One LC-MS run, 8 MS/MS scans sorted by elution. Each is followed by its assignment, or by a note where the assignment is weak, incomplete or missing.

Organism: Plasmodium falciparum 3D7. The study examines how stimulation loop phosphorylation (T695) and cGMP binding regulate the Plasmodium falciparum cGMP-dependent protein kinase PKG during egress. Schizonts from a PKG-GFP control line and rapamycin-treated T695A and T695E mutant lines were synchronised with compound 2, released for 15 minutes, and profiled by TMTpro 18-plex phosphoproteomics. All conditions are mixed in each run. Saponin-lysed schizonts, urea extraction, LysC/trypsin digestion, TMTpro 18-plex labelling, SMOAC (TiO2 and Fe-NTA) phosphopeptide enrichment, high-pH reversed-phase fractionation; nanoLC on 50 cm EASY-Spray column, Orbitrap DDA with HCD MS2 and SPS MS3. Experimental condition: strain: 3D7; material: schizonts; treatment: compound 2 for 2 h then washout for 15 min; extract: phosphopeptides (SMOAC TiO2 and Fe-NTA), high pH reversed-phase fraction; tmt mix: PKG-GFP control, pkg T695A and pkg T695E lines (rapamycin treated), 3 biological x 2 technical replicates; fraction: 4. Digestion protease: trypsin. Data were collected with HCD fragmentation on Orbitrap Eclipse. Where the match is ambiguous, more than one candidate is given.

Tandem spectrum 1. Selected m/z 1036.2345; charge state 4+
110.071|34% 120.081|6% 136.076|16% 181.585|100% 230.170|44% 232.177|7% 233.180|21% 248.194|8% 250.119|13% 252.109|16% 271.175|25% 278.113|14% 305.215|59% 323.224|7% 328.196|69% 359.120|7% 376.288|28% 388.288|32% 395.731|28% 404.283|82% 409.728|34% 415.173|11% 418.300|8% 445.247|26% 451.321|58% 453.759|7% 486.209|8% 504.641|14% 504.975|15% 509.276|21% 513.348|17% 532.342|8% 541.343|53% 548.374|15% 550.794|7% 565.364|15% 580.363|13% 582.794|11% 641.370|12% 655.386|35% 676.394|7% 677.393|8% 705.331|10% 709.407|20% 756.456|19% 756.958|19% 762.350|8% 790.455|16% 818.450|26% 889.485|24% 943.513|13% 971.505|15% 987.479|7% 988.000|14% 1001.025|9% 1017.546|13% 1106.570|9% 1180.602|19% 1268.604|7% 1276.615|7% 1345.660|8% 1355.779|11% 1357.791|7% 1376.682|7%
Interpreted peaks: 451.321 = y1+ +K[TMTpro]; 580.363 = y2+ +E; 709.407 = y3+ +E; 756.456 = y7++; 504.641 = y7+++; 404.283 = b1+ +[TMTpro]-V; 541.343 = b2+ +H; 271.175 = b2++; 655.386 = b3+ +N; 328.196 = b3++; 818.450 = b4+ +Y; 409.728 = b4++; 889.485 = b5+ +A; 445.247 = b5++; 1017.546 = b6+ +Q; 509.276 = b6++; 582.794 = b7++ +M[Oxidation]; 1106.570 = y13-H3PO4++; 376.288 = a1+; 513.348 = a2+; 790.455 = a4+; 250.119 = int NY-CO; 252.109 = int HN; 278.113 = int NY; 359.120 = int EDN; 415.173 = int HNY; 486.209 = int HNYA; 110.071 = immonium H; 120.081 = immonium F; 136.076 = immonium Y; 305.215 = cleaved tag; 504.975 = y7+++ isotope; 756.958 = y7++ isotope
Sequences that fit:
* [TMTpro]-VHNYAQM[Oxidation]EDNYFET[Phospho]DEEDK[TMTpro]RVDEEK[TMTpro]: 0.95
* [TMTpro]-VHNYAQM[Oxidation]EDNY[Phospho]FETDEEDK[TMTpro]RVDEEK[TMTpro]: 0.05
The site of the modification is ambiguous.

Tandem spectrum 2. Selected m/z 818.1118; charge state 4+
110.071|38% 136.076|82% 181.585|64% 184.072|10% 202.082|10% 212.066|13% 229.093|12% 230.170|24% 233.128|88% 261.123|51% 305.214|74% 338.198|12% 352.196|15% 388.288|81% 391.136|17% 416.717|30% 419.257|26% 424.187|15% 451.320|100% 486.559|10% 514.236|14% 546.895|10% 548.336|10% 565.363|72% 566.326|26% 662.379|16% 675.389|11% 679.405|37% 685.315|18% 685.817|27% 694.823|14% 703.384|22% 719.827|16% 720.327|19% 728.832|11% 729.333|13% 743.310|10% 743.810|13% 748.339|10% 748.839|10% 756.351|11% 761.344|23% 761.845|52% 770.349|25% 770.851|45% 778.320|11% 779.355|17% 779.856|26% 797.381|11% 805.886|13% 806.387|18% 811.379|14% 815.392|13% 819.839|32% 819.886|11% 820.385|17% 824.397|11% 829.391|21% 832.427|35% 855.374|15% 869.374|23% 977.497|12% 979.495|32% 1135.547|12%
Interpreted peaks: 451.320 = y1+ +K[TMTpro]; 565.363 = y2+ +N; 679.405 = y3+ +N; 419.257 = b1+ +[TMTpro]-N; 566.326 = b2+ +F; 703.384 = b3+ +H; 352.196 = b3++; 832.427 = b4+ +E; 416.717 = b4++; 979.495 = b5+ +F; 743.310 = b9++; 548.336 = y2-NH3+; 662.379 = y3-NH3+; 977.497 = y6-NH3+; 1135.547 = b7-H3PO4+; 675.389 = a3+; 424.187 = int PYY; 110.071 = immonium H; 136.076 = immonium Y; 305.214 = cleaved tag; 743.810 = b9++ isotope
Sequences that fit:
* [TMTpro]-NFHEFS[Phospho]SHDS[Phospho]TVPYYSNNNNK[TMTpro]: 0.15
* [TMTpro]-NFHEFSS[Phospho]HDS[Phospho]TVPYYSNNNNK[TMTpro]: 0.15
* [TMTpro]-NFHEFS[Phospho]SHDSTVPY[Phospho]YSNNNNK[TMTpro]: 0.10
* [TMTpro]-NFHEFS[Phospho]SHDST[Phospho]VPYYSNNNNK[TMTpro]: 0.10
The site of the modification is ambiguous.

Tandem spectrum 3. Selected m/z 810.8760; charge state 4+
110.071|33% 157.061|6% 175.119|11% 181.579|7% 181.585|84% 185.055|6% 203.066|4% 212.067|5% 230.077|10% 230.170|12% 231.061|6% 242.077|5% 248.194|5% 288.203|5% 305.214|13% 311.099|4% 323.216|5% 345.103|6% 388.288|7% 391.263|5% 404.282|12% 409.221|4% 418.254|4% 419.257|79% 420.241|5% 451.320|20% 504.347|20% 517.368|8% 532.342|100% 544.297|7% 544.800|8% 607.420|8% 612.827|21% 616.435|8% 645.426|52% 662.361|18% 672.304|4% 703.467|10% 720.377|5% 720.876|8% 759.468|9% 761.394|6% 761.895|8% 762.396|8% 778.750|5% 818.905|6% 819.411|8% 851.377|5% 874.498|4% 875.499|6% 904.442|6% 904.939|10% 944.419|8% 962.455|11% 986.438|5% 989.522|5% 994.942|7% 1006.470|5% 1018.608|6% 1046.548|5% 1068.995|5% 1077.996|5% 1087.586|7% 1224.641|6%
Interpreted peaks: 451.320 = y1+ +K[TMTpro]; 607.420 = y2+ +R; 1087.586 = y6+; 544.297 = y6++; 1224.641 = y7+ +H; 612.827 = y7++; 662.361 = y8++ +V; 419.257 = b1+ +[TMTpro]-N; 532.342 = b2+ +I; 645.426 = b3+ +L; 759.468 = b4+ +N; 874.498 = b5+ +D; 989.522 = b6+ +D; 1046.548 = b7+ +G; 761.394 = y10-H3PO4++; 818.905 = y11-H3PO4++; 904.442 = y13-H3PO4++; 944.419 = y13-H2O++; 391.263 = a1+; 504.347 = a2+; 185.055 = int SD-H2O; 203.066 = int SD; 230.077 = int ND; 231.061 = int DD; 345.103 = int NDD; 110.071 = immonium H; 305.214 = cleaved tag; 544.800 = y6++ isotope; 761.895 = y10-H3PO4++ isotope; 762.396 = y10-H3PO4++ 2nd isotope; 819.411 = y11-H3PO4++ isotope; 904.939 = y13-H3PO4++ isotope
Sequences that fit:
* [TMTpro]-NILNDDGSSDGNDT[Phospho]DVHSMFDRK[TMTpro]: 0.98

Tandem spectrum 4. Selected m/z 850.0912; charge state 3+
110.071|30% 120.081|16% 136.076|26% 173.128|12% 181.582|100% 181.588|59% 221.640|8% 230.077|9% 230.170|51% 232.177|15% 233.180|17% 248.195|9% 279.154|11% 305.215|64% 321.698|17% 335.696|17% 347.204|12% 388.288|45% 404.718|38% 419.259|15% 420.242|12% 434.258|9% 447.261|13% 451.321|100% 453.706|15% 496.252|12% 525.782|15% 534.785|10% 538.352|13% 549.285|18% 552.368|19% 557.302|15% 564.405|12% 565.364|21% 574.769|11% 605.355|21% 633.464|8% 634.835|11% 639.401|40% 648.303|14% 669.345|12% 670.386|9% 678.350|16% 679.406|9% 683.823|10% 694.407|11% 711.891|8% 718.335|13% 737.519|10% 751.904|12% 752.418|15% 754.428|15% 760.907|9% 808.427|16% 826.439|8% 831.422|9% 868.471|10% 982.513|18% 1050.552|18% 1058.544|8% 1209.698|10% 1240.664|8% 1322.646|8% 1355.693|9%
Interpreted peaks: 451.321 = y1+ +K[TMTpro]; 552.368 = y2+ +T; 639.401 = y3+ +S; 754.428 = y4+ +D; 868.471 = y5+ +N; 982.513 = y6+ +N; 453.706 = b4++; 574.769 = b6++ +IE; 648.303 = b7++ +F; 683.823 = b8++ +A; 347.204 = b3-H3PO4++; 808.427 = b4-H3PO4+; 404.718 = b4-H3PO4++; 1050.552 = b6-H3PO4+; 525.782 = b6-H3PO4++; 634.835 = b8-H3PO4++; 1355.693 = b9-H3PO4+; 678.350 = b9-H3PO4++; 718.335 = b9-H2O++; 120.081 = immonium F; 136.076 = immonium Y; 305.215 = cleaved tag
Sequences that fit:
* [TMTpro]-RYS[Phospho]DIEFASLNNDSTK[TMTpro]: 0.99

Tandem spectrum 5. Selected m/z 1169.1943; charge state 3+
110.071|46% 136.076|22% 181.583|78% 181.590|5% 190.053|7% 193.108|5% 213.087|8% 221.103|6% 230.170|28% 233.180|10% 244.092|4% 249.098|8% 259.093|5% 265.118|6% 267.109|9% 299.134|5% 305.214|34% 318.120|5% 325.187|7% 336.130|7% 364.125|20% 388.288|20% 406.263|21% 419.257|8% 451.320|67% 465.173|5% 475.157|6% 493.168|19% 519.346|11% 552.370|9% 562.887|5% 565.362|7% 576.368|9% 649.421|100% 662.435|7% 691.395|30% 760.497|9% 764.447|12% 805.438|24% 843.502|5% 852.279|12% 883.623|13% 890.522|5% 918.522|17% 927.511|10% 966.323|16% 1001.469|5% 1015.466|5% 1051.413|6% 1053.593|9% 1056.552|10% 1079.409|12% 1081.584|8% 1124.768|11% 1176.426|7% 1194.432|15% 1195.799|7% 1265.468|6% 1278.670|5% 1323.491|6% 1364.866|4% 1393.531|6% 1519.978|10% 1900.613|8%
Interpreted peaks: 451.320 = y1+ +K[TMTpro]; 552.370 = y2+ +T; 649.421 = y3+ +P; 764.447 = y4+ +D; 927.511 = y5+ +Y; 1056.552 = y6+ +E; 406.263 = b1+ +[TMTpro]-T; 519.346 = b2+ +L; 576.368 = b3+ +G; 110.071 = immonium H; 136.076 = immonium Y; 305.214 = cleaved tag
Sequences that fit:
* [TMTpro]-TLGNNLY[Phospho]M[Oxidation]NNESGDEHM[Oxidation]LEYDPTK[TMTpro]: 0.60
* [TMTpro]-TLGNNLYM[Oxidation]NNES[Phospho]GDEHM[Oxidation]LEYDPTK[TMTpro]: 0.30
The site of the modification is ambiguous.

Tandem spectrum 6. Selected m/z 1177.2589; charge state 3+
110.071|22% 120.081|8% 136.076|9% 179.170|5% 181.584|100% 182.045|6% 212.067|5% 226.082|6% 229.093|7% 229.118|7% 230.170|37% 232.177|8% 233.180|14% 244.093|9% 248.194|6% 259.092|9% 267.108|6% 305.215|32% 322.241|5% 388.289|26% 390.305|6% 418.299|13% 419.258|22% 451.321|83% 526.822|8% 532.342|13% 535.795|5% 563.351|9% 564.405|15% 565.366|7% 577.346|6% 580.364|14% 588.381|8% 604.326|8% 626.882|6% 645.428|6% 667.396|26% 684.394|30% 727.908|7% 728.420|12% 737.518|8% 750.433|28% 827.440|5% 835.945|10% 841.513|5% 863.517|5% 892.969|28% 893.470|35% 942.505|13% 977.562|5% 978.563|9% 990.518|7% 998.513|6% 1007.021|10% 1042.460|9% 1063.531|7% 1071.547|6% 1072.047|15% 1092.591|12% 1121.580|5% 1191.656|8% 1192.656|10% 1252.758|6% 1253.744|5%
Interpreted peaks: 451.321 = y1+ +K[TMTpro]; 580.364 = y2+ +E; 667.396 = y3+ +S; 737.518 = b1+ +[TMTpro]-K[TMTpro]; 526.822 = b4++ +NSN; 577.346 = b5++ +T; 1252.758 = b6+ +V; 626.882 = b6++; 684.394 = b7++ +D; 727.908 = b8++ +S; 835.945 = b10++ +SE; 892.969 = b11++ +N; 942.505 = b12++ +V; 1007.021 = b13++ +E; 1071.547 = b14++ +E; 750.433 = y4-H3PO4+; 863.517 = y5-H3PO4+; 977.562 = y6-H3PO4+; 1092.591 = y7-H3PO4+; 1191.656 = y8-H3PO4+; 827.440 = b10-NH3++; 998.513 = b13-NH3++; 305.215 = cleaved tag; 893.470 = b11++ isotope; 1072.047 = b14++ isotope; 1192.656 = y8-H3PO4+ isotope
Sequences that fit:
* [TMTpro]-K[TMTpro]NSNTVDSSENVEEVVDNLT[Phospho]SEK[TMTpro]: 0.95

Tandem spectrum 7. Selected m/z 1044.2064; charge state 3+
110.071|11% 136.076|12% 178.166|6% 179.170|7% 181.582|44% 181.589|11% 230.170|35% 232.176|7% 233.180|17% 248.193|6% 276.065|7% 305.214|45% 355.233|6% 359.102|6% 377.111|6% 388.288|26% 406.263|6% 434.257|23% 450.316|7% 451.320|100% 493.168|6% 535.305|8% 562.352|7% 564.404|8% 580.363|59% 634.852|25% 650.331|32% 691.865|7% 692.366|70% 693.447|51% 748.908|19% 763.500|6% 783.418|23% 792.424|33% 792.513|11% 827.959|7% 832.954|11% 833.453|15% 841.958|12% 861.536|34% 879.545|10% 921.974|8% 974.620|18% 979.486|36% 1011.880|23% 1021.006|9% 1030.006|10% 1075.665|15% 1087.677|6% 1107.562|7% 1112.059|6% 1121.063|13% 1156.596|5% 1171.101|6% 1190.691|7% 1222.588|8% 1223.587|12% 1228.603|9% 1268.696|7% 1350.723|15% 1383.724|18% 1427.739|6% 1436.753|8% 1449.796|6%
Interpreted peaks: 451.320 = y1+ +K[TMTpro]; 580.363 = y2+ +E; 693.447 = y3+ +I; 792.513 = y4+ +V; 434.257 = b1+ +[TMTpro]-E; 535.305 = b2+ +T; 650.331 = b3+ +D; 1268.696 = b6+ +K[TMTpro]AD; 634.852 = b6++; 1383.724 = b7+ +D; 692.366 = b7++; 748.908 = b8++ +I; 792.424 = b9++ +S; 841.958 = b10++ +V; 921.974 = b11++ +C[Carbamidomethyl]; 979.486 = b12++ +D; 1030.006 = b13++ +T; 562.352 = y2-H2O+; 861.536 = y5-H3PO4+; 974.620 = y6-H3PO4+; 1075.665 = y7-H3PO4+; 1190.691 = y8-H3PO4+; 1350.723 = y9-H3PO4+; 1449.796 = y10-H3PO4+; 783.418 = b9-H2O++; 832.954 = b10-H2O++; 833.453 = b10-NH3++; 1021.006 = b13-H2O++; 1121.063 = b15-H3PO4++; 406.263 = a1+; 276.065 = int C[Carbamidomethyl]D; 359.102 = int C[Carbamidomethyl]DT-H2O; 377.111 = int C[Carbamidomethyl]DT; 305.214 = cleaved tag
Sequences that fit:
* [TMTpro]-ETDK[TMTpro]ADDISVC[Carbamidomethyl]DTIS[Phospho]VIEK[TMTpro]: 0.95

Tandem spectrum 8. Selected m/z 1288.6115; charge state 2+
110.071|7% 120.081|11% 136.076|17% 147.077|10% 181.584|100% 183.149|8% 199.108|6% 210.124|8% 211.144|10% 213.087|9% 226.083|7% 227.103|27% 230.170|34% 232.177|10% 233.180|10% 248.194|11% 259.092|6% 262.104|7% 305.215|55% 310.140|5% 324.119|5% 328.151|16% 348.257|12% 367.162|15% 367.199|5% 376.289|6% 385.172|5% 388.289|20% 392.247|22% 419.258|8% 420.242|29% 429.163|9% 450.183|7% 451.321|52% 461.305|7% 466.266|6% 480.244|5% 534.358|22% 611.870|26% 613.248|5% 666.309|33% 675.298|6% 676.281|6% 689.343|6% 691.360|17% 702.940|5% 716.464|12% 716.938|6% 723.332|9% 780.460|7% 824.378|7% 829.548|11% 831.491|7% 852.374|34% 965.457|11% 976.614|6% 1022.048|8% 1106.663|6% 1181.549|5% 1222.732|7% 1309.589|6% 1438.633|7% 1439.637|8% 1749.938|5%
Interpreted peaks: 451.321 = y1+ +K[TMTpro]; 420.242 = b1+ +[TMTpro]-D; 666.309 = b3+ +MD; 723.332 = b4+ +G; 852.374 = b5+ +E; 965.457 = b6+ +I; 1309.589 = b9+ +SQE; 1438.633 = b10+ +E; 534.358 = y2-CH4SO+; 780.460 = y4-H3PO4+; 392.247 = a1+; 824.378 = a5+; 120.081 = immonium F; 305.215 = cleaved tag; 1439.637 = b10+ isotope
Sequences that fit:
* [TMTpro]-DMDGEISQEEFLS[Phospho]IM[Oxidation]K[TMTpro]: 0.99